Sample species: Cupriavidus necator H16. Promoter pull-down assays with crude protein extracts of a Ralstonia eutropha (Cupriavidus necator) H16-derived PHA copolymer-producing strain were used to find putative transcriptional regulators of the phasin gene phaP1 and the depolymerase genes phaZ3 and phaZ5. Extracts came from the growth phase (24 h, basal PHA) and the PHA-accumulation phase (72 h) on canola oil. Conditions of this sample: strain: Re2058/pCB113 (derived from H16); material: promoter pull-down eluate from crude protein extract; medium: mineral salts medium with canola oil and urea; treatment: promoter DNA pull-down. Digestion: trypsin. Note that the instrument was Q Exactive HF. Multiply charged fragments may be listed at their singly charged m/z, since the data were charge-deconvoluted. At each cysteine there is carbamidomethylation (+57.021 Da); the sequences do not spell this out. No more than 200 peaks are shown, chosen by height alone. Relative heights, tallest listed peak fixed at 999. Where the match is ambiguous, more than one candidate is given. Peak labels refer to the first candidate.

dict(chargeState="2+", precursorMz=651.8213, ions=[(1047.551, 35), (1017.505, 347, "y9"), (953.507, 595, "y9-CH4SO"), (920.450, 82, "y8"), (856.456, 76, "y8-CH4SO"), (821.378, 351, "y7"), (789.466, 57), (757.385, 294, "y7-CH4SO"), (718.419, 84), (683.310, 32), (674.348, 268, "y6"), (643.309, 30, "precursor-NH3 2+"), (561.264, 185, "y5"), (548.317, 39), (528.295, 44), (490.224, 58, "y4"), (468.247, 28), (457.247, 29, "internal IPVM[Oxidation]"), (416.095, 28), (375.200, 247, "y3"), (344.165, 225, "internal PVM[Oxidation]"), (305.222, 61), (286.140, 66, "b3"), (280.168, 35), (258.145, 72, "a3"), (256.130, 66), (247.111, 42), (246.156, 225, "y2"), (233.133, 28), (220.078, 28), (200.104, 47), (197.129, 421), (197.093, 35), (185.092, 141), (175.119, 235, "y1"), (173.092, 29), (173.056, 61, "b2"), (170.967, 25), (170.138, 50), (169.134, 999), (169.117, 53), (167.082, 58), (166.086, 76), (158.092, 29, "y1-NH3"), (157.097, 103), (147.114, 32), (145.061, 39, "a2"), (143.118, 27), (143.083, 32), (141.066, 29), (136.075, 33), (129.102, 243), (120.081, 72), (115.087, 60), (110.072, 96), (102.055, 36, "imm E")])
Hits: {"DGIPVM[Oxidation]LADEAR": "99%"}
PTMs: oxidation on M6
Theoretical neutral mass: 1301.6286 Da
Mass error: -0.4 ppm
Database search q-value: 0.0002
Protein match: UPF0434 protein H16_A0605 (H16_A0605, Q0KE18)
Residues: 40-51
Species: Cupriavidus necator
Measured neutral mass: 1301.628 Da